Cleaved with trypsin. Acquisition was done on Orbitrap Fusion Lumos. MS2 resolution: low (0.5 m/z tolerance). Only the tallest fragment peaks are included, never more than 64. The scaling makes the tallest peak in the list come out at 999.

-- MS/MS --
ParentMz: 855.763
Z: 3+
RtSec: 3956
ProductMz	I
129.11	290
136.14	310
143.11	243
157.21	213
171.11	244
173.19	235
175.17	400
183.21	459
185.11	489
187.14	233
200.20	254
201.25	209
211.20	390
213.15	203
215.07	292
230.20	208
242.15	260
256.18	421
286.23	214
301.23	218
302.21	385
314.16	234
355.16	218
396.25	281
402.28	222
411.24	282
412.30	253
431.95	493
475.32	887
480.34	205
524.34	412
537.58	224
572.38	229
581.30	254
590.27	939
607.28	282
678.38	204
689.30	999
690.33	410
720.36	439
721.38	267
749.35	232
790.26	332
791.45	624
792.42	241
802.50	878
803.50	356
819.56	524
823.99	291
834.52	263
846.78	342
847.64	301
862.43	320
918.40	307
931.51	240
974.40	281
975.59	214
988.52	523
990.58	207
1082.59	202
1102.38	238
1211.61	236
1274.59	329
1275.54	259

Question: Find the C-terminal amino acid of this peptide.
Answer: R, arginine.

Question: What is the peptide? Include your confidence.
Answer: LPPDTPVAAQTSIGDNGEIVDSNVR
Match probability: 0.99

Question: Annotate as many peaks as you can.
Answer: 175.17 = y1, 475.32 = y4, 590.27 = y5, 689.30 = y6, 802.50 = y7, 931.51 = y8, 988.52 = y9, 1274.59 = y12, 211.20 = b2, 524.34 = b5, 720.36 = b7, 791.45 = b8, 396.25 = b8(2+), 862.43 = b9, 990.58 = b10, 157.21 = y1-H2O, 256.18 = y2-H2O, 572.38 = y5-H2O, 183.21 = a2, 834.52 = a9, 690.33 = y6 isotope, 721.38 = b7 isotope, 792.42 = b8 isotope, 803.50 = y7 isotope, 1275.54 = y12 isotope

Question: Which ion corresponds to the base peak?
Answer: Ion: y6. m/z: 689.30. Corresponds to the last 6 residues (VDSNVR), charge 1+.

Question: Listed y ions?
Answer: y1, y4, y5, y6, y7, y8, y9 and y12.

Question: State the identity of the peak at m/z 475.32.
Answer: m/z: 475.32 | Ion: y4 | Description: the last 4 residues (SNVR), charge 1+